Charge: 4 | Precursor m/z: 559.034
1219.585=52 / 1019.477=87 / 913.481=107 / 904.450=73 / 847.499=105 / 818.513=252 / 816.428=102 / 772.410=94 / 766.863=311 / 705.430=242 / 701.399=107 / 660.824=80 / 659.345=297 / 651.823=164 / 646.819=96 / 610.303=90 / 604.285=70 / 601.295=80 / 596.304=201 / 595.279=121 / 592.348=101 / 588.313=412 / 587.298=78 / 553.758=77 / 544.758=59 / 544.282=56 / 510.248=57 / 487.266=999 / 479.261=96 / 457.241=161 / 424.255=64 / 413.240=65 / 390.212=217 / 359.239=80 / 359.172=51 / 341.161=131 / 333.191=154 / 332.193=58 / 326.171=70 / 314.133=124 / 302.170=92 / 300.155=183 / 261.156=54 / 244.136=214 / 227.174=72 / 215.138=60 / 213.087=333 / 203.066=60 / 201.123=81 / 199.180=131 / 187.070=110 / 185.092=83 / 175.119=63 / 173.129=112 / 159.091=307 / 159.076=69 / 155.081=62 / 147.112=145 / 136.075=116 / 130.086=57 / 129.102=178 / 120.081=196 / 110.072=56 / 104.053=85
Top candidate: DDFRKELDSITPDITPGWK (99%)
PTMs: none
Chemical formula: C100H153N25O33
Matched intensity: 64%
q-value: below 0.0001
Source protein: MICOS complex subunit Mic60 (Immt, Q8CAQ8)
Residues: 366-384
Species: Mus musculus
Precursor neutral mass: 2232.107 Da
Residues the ladder does not order: D1-L7
Identified fragments:
1219.585=52 "b10" / 1019.477=87 "b8" / 913.481=107 "y8" / 904.450=73 "b7" / 847.499=105 "?" / 818.513=252 "?" / 816.428=102 "y7" / 772.410=94 "?" / 766.863=311 "b13++" / 705.430=242 "?" / 701.399=107 "y6" / 660.824=80 "b11++" / 659.345=297 "?" / 651.823=164 "b11-H2O++" / 646.819=96 "?" / 610.303=90 "b10++" / 604.285=70 "?" / 601.295=80 "b10-H2O++" / 596.304=201 "?" / 595.279=121 "?" / 592.348=101 "?" / 588.313=412 "y5" / 587.298=78 "?" / 553.758=77 "b9++" / 544.758=59 "b9-H2O++" / 544.282=56 "?" / 510.248=57 "?" / 487.266=999 "y4" / 479.261=96 "?" / 457.241=161 "y8++" / 424.255=64 "?" / 413.240=65 "?" / 390.212=217 "y3" / 359.239=80 "?" / 359.172=51 "?" / 341.161=131 "internal PGW" / 333.191=154 "y2" / 332.193=58 "?" / 326.171=70 "internal PDI" / 314.133=124 "internal TPD" / 302.170=92 "internal SIT" / 300.155=183 "?" / 261.156=54 "?" / 244.136=214 "y4++" / 227.174=72 "?" / 215.138=60 "internal IT" / 213.087=333 "internal PD" / 203.066=60 "a2" / 201.123=81 "internal SI" / 199.180=131 "?" / 187.070=110 "?" / 185.092=83 "internal PD-CO" / 175.119=63 "?" / 173.129=112 "internal SI-CO" / 159.091=307 "imm W" / 159.076=69 "?" / 155.081=62 "internal PG" / 147.112=145 "y1" / 136.075=116 "?" / 130.086=57 "y1-NH3" / 129.102=178 "y1-H2O" / 120.081=196 "imm F" / 110.072=56 "?" / 104.053=85 "?"

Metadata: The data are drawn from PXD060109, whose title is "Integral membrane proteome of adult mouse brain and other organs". In terms of species, the sample is from Mus musculus. Sample details: genotype: wild type; material: spleen; extract: integral membrane fraction (carbonate-extracted); time: adult. The enzyme used for digestion was trypsin.